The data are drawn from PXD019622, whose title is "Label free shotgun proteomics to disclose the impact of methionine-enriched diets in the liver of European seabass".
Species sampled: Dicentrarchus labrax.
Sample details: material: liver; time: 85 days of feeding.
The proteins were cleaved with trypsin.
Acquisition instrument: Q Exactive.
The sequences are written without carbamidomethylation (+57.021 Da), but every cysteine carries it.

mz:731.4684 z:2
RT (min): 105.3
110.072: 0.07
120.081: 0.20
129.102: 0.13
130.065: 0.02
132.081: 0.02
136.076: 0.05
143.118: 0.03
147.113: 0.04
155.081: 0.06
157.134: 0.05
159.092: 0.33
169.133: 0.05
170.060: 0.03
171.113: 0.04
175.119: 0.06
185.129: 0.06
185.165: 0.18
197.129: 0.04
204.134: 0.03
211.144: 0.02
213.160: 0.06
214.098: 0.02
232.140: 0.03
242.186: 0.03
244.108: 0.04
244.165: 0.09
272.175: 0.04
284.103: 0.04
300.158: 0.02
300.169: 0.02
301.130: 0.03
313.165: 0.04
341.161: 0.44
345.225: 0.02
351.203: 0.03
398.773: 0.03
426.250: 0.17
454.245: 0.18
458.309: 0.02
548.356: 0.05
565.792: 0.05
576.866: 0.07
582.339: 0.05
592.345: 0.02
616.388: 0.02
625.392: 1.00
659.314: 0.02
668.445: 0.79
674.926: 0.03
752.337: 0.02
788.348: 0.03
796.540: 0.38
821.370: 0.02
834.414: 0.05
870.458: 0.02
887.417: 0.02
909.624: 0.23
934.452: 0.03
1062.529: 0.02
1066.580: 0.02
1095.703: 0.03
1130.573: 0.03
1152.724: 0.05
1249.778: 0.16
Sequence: LVPGWIKPIIIGR
Assignment confidence: 0.99
Mods: none; Bond coverage: 11 of 12; Protein: Isocitrate dehydrogenase [NADP] (idh1, A0A8C4IYQ0); Location: 137-149
Peak assignments: [(143.118, "int(IG-28)"), (155.081, "int(PG)"), (159.092, "imm. W"), (169.133, "int(VP-28)"), (171.113, "int(IG)"), (175.119, "y1"), (185.165, "a2"), (197.129, "int(VP)"), (211.144, "int(PI)"), (213.160, "b2"), (232.140, "y2"), (242.186, "int(IK)"), (244.108, "int(GW)"), (272.175, "int(WI-28)"), (300.169, "int(WI)"), (341.161, "int(PGW)"), (345.225, "y3"), (398.773, "y7^2+"), (454.245, "int(PGWI)"), (458.309, "y4"), (548.356, "y9^2+"), (576.866, "y10^2+"), (582.339, "int(PGWIK)"), (625.392, "y11^2+"), (668.445, "y6"), (674.926, "y12^2+"), (796.540, "y7"), (909.624, "y8"), (1095.703, "y9"), (1152.724, "y10"), (1249.778, "y11")]